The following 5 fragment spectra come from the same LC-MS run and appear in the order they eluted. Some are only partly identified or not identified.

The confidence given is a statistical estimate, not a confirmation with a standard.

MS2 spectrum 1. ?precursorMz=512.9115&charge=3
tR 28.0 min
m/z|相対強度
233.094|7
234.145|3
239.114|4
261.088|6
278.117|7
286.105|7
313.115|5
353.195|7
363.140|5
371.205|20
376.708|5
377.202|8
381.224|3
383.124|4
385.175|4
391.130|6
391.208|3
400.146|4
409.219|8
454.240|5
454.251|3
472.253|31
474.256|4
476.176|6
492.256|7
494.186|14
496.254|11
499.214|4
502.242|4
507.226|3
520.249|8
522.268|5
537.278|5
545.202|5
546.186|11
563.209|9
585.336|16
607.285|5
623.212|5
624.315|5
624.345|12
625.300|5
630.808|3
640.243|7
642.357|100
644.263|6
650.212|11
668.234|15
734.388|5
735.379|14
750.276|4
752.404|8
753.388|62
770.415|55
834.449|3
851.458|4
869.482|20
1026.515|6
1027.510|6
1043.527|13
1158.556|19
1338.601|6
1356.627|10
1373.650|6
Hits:
  YNTDC[Propionamide]VQGLTHSK, high
Theoretical neutral mass: 1535.7038 Da
Fragment ions: 234.145 y2, 371.205 y3, 472.253 y4, 585.336 y5, 642.357 y6, 770.415 y7, 869.482 y8, 1043.527 y9, 522.268 y9²⁺, 1158.556 y10, 1373.650 y12, 278.117 b2, 494.186 b4, 668.234 b5, 353.195 y3-H2O, 454.240 y4-H2O, 624.345 y6-H2O, 752.404 y7-H2O, 753.388 y7-NH3, 376.708 y7-H2O²⁺, 377.202 y7-NH3²⁺, 1026.515 y9-NH3, 1356.627 y12-NH3, 261.088 b2-NH3, 476.176 b4-H2O, 750.276 b6-NH3, 640.243 a5, 507.226 precursor-NH3³⁺, 239.114 internal-TH, 391.130 internal-TDC[Propionamide], 409.219 internal-GLTH, 1027.510 y9-NH3 M+1

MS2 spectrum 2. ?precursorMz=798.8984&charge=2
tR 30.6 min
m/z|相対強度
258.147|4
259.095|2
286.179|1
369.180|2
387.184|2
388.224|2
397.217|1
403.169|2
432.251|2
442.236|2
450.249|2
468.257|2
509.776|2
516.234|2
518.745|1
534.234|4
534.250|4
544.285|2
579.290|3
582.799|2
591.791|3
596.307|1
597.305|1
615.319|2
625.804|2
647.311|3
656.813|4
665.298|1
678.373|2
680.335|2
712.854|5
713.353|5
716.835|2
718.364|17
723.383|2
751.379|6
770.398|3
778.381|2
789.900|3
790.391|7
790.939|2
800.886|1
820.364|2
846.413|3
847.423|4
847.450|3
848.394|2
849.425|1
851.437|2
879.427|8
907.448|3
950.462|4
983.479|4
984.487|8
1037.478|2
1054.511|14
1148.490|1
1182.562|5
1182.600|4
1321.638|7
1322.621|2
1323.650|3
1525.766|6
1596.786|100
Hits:
  ATLEQAHQALEEEK, high
Theoretical neutral mass: 1595.7791 Da
Fragment ions: 534.234 y4, 718.364 y6, 846.413 y7, 983.479 y8, 1054.511 y9, 1182.562 y10, 591.791 y10²⁺, 712.854 y12²⁺, 1525.766 y13, 286.179 b3, 751.379 b7, 879.427 b8, 950.462 b9, 1321.638 b12, 258.147 y2-H2O, 387.184 y3-H2O, 516.234 y4-H2O, 1037.478 y9-NH3, 647.311 y11-H2O²⁺, 596.307 b6-H2O, 716.835 b13-H2O²⁺, 723.383 a7, 851.437 a8, 789.900 precursor-H2O²⁺, 790.391 precursor-NH3²⁺, 1596.786 precursor, 450.249 internal-HQAL, 713.353 y12²⁺ M+1

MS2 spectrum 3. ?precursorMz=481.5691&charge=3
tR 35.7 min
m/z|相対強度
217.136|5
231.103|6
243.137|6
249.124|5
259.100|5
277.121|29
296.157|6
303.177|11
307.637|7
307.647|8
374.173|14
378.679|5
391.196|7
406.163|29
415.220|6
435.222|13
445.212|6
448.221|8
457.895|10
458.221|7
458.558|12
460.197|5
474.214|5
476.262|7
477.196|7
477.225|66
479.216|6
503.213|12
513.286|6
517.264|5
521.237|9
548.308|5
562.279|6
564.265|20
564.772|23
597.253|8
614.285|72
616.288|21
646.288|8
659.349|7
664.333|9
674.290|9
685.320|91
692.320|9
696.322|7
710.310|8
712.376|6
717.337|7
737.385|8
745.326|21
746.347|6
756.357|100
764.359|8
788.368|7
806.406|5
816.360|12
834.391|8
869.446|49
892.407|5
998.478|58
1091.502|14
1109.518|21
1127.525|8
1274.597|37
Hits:
  APFEEIAAHC[Propionamide]GAR, high
Theoretical neutral mass: 1441.6772 Da
Fragment ions: 303.177 y3, 477.225 y4, 614.285 y5, 307.647 y5²⁺, 685.320 y6, 756.357 y7, 378.679 y7²⁺, 869.446 y8, 435.222 y8²⁺, 998.478 y9, 1127.525 y10, 564.265 y10²⁺, 1274.597 y11, 445.212 b4, 460.197 y4-NH3, 597.253 y5-NH3, 1109.518 y10-H2O, 249.124 internal-FE-CO, 277.121 internal-FE, 374.173 internal-PFE, 406.163 internal-FEE, 503.213 internal-PFEE, 564.772 y10²⁺ M+1

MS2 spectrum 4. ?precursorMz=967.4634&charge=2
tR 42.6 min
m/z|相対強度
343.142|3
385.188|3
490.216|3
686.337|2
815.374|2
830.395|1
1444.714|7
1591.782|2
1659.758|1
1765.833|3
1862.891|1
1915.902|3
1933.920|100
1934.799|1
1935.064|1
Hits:
  APC[Propionamide]FPVESKEEEQIEK, fairly high
Theoretical neutral mass: 1932.9139 Da
Fragment ions: 1444.714 y12, 1591.782 y13, 1765.833 y14, 1862.891 y15, 343.142 b3, 490.216 b4, 686.337 b6, 815.374 b7, 1933.920 precursor

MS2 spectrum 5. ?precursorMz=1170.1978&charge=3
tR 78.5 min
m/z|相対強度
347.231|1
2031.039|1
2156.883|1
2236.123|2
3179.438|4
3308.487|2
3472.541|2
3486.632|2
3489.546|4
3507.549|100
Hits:
  EC[Propionamide]EHC[Propionamide]DC[Propionamide]LQGFQLTHSLGGGTGSGM[Oxidation]GTLLISK, low
Fragment ions: 347.231 y3, 2031.039 y21

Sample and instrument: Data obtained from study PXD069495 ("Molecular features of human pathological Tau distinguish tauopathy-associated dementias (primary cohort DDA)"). Sample: Homo sapiens. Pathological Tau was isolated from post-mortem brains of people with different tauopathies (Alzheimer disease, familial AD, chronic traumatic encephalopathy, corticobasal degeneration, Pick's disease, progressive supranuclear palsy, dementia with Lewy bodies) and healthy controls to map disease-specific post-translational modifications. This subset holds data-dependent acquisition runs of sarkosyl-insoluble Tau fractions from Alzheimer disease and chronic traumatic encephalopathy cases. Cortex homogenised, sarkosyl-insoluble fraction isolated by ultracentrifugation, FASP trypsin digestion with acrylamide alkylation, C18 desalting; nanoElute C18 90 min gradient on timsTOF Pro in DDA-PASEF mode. The sample: material: cerebral cortex; clinical group: chronic traumatic encephalopathy; extract: sarkosyl-insoluble fraction. The digestion used trypsin. Acquisition was done on timsTOF Pro.